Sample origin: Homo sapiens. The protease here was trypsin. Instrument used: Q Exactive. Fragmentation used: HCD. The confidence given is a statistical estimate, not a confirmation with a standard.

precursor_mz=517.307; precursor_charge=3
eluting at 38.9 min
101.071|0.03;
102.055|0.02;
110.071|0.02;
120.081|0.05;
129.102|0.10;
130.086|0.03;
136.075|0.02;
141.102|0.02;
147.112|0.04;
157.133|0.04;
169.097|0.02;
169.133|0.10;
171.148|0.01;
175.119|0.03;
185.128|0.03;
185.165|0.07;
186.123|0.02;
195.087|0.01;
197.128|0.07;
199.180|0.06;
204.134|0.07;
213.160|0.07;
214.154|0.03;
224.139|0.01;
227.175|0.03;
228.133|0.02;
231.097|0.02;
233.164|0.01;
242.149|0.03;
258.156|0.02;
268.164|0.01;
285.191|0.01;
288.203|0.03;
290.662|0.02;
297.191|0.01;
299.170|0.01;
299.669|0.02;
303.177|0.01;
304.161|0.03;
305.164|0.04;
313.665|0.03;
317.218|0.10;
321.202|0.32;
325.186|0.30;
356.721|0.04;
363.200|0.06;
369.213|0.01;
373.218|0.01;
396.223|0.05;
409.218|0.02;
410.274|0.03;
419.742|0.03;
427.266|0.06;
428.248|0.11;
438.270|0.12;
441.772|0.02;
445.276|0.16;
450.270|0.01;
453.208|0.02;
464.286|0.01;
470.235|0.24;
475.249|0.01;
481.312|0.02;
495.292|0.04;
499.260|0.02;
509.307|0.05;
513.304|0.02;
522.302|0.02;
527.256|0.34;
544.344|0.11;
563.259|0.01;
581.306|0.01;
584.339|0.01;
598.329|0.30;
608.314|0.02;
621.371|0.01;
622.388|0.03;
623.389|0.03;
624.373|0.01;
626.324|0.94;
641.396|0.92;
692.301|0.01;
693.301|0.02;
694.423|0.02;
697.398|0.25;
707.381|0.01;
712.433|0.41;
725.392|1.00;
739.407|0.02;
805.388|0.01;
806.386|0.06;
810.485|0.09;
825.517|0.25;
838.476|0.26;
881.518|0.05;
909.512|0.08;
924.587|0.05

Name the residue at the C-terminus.
Lysine (K)

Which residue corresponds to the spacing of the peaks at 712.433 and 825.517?
It works out to 113.084, which fits leucine or isoleucine (L/I) (residue mass 113.084).

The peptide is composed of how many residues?
Residues: 15.

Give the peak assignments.
147.112 y1 | 204.134 y2 | 317.218 y3 | 445.276 y4 | 544.344 y5 | 641.396 y6 | 321.202 y6^2+ | 712.433 y7 | 356.721 y7^2+ | 825.517 y8 | 924.587 y9 | 697.398 y14^2+ | 258.156 b2 | 470.235 b4 | 527.256 b5 | 626.324 b6 | 313.665 b6^2+ | 725.392 b7 | 363.200 b7^2+ | 838.476 b8 | 419.742 b8^2+ | 909.512 b9 | 129.102 y1-H2O | 130.086 y1-NH3 | 186.123 y2-H2O | 427.266 y4-H2O | 428.248 y4-NH3 | 624.373 y6-NH3 | 453.208 b4-NH3 | 608.314 b6-H2O | 707.381 b7-H2O | 499.260 a5 | 598.329 a6 | 810.485 a8 | 881.518 a9 | 141.102 AP-CO internal | 157.133 LA-CO internal | 169.097 AP internal | 169.133 PV-CO internal | 185.128 LA internal | 185.165 VL-CO internal | 197.128 PV internal | 213.160 VL internal | 214.154 QL-CO internal | 228.133 VQ internal | 242.149 QL internal | 268.164 APV internal | 299.170 QLG internal | 325.186 PVQ internal | 396.223 APVQ internal | 438.270 PVQL internal | 495.292 PVQLG internal | 101.071 imm. Q

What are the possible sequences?
RTPN[Deamidated]GVVLAPVQLGK
ID confidence: 0.98

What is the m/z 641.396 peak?
That's y6 at m/z 641.396, in other words the last 6 residues (PVQLGK), charge 1+.